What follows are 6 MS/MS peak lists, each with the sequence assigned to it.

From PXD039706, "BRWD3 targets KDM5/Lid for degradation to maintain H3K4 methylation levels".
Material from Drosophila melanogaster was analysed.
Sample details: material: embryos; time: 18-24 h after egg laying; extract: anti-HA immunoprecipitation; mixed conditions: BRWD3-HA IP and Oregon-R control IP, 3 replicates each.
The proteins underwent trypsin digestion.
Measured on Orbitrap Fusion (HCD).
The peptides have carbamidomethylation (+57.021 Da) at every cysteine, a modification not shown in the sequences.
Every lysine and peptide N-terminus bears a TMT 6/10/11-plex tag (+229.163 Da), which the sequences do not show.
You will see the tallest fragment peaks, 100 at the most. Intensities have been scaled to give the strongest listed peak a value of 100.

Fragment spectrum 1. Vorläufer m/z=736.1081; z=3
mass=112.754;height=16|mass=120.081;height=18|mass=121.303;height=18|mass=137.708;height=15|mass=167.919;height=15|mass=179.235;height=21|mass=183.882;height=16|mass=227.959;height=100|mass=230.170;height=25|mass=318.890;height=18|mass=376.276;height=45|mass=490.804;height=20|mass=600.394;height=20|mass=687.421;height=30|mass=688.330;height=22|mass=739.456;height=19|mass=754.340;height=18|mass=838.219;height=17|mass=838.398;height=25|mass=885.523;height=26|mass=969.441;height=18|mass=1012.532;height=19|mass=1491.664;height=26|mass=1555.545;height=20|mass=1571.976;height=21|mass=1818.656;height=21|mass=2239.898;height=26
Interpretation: SLGLSPTIQELVSYLK [90%]
Fragment assignments: 230.170: whole tag, 376.276: y1, 600.394: b4, 687.421: b5, 739.456: y4, 885.523: b7

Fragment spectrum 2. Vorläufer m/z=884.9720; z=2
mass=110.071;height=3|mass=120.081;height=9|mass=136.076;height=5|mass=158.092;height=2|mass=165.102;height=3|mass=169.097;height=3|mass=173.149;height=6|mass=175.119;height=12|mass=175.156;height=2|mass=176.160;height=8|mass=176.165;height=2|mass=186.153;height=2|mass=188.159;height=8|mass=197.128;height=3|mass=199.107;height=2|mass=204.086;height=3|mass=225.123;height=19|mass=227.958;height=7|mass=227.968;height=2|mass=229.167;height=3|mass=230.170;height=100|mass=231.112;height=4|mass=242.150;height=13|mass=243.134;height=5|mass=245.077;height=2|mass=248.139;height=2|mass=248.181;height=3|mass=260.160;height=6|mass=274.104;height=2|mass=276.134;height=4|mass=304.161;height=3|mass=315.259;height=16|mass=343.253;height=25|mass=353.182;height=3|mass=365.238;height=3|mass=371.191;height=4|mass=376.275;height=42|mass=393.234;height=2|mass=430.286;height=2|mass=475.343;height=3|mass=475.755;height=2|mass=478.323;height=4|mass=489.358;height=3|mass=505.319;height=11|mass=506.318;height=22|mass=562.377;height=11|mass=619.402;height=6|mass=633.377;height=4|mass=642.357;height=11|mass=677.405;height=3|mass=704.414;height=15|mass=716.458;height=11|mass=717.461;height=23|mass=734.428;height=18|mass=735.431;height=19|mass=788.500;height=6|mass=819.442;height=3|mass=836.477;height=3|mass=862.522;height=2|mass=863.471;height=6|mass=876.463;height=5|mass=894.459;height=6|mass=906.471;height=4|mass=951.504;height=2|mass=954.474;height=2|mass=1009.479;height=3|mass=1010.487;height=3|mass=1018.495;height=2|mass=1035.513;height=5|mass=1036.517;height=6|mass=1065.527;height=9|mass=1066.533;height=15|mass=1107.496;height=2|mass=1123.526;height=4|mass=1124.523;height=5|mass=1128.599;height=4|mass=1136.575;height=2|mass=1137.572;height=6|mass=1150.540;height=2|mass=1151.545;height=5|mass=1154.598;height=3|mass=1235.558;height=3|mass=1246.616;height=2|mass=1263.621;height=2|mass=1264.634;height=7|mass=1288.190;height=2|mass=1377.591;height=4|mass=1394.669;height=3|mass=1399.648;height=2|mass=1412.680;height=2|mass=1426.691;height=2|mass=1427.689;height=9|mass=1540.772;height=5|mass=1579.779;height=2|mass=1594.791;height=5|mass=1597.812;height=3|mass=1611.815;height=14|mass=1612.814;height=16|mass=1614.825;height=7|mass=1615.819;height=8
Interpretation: LYLDESDAQEK [99%]
Fragment assignments: 136.076: imm Y, 230.170: whole tag, 274.104: internal SDA, 315.259: a1, 343.253: b1, 376.275: y1, 478.323: a2, 505.319: y2, 506.318: b2, 619.402: b3, 633.377: y3, 704.414: y4, 734.428: b4, 819.442: y5, 863.471: b5, 876.463: prec-NH3(2+), 906.471: y6, 1018.495: y7-NH3, 1035.513: y7, 1036.517: y7 isotope, 1065.527: b7, 1136.575: b8, 1150.540: y8, 1246.616: b9-H2O, 1263.621: y9, 1264.634: b9, 1426.691: y10

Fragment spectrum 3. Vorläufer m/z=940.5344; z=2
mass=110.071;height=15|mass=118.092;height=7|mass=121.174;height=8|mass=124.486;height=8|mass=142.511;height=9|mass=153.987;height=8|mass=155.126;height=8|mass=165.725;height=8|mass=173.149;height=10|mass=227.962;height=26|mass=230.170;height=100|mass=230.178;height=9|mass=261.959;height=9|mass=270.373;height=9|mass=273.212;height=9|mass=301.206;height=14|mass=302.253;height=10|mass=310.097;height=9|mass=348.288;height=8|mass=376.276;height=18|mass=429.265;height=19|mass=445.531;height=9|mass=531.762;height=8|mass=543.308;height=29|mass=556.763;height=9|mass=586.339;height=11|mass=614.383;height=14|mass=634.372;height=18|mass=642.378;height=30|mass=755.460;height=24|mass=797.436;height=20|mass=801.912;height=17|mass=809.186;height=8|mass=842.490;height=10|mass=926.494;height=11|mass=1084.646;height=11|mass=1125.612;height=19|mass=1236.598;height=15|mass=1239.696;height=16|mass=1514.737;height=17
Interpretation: AGANVISLQYGSNK [99%]
Fragment assignments: 230.170: whole tag, 273.212: a1, 301.206: b1, 376.276: y1, 429.265: b3, 543.308: b4, 614.383: a5, 634.372: y4, 642.378: b5, 755.460: b6, 797.436: y5, 842.490: b7, 1125.612: y8

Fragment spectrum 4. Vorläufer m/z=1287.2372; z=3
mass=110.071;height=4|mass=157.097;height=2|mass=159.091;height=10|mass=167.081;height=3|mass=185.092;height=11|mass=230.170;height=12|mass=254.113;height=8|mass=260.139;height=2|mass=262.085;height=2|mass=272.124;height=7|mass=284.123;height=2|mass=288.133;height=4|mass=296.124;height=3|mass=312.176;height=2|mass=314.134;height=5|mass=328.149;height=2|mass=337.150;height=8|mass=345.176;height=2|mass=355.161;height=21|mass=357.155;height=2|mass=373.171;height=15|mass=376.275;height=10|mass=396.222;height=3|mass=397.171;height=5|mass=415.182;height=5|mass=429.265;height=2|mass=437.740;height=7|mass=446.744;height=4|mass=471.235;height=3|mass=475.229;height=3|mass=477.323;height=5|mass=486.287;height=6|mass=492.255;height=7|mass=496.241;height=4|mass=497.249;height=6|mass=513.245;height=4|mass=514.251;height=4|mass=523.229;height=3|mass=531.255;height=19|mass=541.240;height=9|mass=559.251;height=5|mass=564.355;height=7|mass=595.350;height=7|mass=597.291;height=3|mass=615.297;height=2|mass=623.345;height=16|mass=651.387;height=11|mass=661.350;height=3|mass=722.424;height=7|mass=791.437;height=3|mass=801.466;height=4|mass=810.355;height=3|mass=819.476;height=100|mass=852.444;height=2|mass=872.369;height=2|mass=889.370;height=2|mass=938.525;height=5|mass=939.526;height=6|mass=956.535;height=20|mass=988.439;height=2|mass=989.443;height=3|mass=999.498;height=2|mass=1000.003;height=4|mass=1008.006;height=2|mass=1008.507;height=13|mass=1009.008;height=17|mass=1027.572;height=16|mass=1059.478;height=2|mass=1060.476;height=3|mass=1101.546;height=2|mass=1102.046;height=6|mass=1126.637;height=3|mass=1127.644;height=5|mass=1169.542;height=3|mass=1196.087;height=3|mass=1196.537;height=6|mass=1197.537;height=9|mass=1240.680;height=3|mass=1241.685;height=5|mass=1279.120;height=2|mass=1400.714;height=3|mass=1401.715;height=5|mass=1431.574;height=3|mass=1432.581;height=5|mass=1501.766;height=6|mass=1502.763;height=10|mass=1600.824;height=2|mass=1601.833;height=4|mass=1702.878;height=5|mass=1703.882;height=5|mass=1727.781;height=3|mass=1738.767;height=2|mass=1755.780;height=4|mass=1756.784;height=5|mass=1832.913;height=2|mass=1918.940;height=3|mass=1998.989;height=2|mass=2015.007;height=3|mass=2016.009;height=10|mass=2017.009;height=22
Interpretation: GAAGHPATWIEQCTCPEGYLGQFCESCAPGYR [90%]
Fragment assignments: 110.071: imm H, 159.091: imm W, 230.170: whole tag, 312.176: b5(2+), 396.222: b7(2+), 397.171: y7-NH3(2+), 429.265: b3, 437.740: b8-H2O(2+), 446.744: b8(2+), 475.229: y4-NH3, 486.287: b4, 492.255: y4, 595.350: a5, 623.345: b5, 791.437: b7, 810.355: y7, 1431.574: y12, 1432.581: y12 isotope

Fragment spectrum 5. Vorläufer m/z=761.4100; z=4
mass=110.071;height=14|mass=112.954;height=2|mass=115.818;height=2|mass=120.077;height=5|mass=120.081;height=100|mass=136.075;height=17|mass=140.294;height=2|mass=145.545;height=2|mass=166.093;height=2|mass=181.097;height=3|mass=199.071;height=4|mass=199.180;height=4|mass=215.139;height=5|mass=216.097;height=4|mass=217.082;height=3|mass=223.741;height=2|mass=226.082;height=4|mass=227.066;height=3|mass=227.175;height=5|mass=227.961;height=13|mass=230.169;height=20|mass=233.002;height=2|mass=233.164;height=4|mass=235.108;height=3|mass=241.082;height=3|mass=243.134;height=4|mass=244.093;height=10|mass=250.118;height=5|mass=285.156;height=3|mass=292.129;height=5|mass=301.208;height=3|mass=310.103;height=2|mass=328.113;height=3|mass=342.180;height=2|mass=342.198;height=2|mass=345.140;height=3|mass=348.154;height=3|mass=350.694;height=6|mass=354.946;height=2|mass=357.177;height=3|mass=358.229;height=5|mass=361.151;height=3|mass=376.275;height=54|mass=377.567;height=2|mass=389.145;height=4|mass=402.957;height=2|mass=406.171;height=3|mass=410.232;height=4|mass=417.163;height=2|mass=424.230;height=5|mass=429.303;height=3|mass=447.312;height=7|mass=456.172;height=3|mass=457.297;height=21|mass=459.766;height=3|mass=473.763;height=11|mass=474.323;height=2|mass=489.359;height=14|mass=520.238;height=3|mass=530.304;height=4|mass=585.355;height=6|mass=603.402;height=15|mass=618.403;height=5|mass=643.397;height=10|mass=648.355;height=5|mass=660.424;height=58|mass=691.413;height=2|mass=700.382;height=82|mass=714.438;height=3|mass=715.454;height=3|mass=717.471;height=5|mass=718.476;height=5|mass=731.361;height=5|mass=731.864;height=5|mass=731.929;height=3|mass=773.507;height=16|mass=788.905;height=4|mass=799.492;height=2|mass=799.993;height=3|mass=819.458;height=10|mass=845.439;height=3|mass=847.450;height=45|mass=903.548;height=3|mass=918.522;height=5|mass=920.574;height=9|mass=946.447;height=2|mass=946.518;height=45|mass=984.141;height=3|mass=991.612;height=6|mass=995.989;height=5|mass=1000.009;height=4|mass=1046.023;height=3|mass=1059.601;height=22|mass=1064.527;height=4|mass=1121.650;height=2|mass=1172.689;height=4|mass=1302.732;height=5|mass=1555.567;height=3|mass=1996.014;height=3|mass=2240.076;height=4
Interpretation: AGVQDFVLLENYQSEEAFIGNLK [99%]
Fragment assignments: 120.081: imm F, 136.075: imm Y, 199.071: internal SE-H2O, 199.180: internal LL-CO, 215.139: internal LE-CO, 216.097: internal QS, 217.082: internal SE, 227.175: internal LL, 230.169: whole tag, 243.134: internal LE, 244.093: internal QD, 285.156: internal GVQ, 292.129: internal YQ, 301.208: b1, 345.140: internal QSE, 348.154: internal EAF, 357.177: internal LEN, 358.229: b2, 376.275: y1, 406.171: internal NYQ, 417.163: internal SEEA, 429.303: a3, 457.297: b3, 489.359: y2, 520.238: internal LENY, 585.355: b4, 603.402: y3, 643.397: y4-NH3, 660.424: y4, 700.382: b5, 773.507: y5, 819.458: a6, 847.450: b6, 903.548: y6-NH3, 918.522: a7, 920.574: y6, 946.518: b7, 991.612: y7, 1059.601: b8, 1172.689: b9

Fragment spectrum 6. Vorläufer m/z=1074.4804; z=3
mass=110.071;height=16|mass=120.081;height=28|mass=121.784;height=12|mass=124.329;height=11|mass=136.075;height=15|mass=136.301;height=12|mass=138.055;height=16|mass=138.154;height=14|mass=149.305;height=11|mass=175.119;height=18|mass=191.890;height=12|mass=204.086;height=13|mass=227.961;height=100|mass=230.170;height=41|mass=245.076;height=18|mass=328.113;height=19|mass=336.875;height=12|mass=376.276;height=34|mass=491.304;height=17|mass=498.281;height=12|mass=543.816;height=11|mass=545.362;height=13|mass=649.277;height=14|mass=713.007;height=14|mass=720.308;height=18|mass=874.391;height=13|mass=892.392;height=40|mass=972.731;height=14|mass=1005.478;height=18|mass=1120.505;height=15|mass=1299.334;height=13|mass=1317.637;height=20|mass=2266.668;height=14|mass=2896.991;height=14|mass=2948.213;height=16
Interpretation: MEDDTAIDESFYEEPDDEEQLDK [90%]
Fragment assignments: 120.081: imm F, 136.075: imm Y, 230.170: whole tag, 328.113: internal PDD, 376.276: y1, 491.304: y2, 720.308: b4, 874.391: b6-H2O, 892.392: b6, 1005.478: b7, 1120.505: b8, 1317.637: y9